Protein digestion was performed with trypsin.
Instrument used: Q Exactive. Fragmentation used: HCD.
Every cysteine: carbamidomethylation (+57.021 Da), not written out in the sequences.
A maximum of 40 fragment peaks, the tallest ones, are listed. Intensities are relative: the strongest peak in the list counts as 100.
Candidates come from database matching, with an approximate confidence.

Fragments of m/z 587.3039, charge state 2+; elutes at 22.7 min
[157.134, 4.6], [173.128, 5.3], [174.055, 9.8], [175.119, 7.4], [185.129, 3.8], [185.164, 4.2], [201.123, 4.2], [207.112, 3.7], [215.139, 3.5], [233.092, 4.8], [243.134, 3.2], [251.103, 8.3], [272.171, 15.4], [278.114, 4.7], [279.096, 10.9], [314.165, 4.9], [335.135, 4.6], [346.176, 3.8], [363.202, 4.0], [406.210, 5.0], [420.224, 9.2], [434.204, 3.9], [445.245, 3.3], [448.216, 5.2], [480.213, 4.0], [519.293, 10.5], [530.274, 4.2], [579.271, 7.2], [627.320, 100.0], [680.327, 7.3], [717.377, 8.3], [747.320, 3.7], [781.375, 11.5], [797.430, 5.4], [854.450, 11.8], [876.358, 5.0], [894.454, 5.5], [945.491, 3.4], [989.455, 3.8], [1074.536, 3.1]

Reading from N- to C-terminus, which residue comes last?
R = arginine.

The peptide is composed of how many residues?
13 amino acid residues.

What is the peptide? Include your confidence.
VGYGGIPGPSGGR
Confidence: 99%

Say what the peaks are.
175.119 [y1], 530.274 [y6], 627.320 [y7], 314.165 [y7(2+)], 797.430 [y9], 854.450 [y10], 1074.536 [y12], 434.204 [b5], 406.210 [a5], 278.114 [GYG internal], 335.135 [GYGG internal]

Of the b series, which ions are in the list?
b5.

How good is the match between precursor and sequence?
We calculate m/z 587.3042, so the error is -0.5 ppm.